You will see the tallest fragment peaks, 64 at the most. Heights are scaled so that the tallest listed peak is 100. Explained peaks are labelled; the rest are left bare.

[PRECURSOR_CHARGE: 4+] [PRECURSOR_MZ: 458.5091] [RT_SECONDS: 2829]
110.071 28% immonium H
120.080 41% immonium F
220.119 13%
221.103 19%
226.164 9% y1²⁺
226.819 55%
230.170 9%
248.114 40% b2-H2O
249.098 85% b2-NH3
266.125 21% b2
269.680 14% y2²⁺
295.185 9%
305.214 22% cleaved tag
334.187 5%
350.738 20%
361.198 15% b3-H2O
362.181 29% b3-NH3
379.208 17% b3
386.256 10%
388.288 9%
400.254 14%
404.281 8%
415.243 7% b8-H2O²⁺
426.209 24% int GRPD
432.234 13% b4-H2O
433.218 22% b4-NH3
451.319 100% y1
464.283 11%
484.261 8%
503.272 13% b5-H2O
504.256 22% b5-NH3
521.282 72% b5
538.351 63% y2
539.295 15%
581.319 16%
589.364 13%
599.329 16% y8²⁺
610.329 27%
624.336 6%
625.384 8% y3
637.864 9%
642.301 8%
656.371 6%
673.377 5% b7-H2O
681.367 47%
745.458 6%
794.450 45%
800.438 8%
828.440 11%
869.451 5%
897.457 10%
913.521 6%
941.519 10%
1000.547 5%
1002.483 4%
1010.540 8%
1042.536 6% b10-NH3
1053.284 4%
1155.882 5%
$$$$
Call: QHIAALGRPDFSSK[TMTpro] - 0.99
Precursor error: +0.0 ppm; Share of listed intensity explained: 60%; Cleavages seen: 7 of 13

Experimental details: Proteins were subjected to digestion with trypsin. The instrument in this experiment was Orbitrap Fusion Lumos.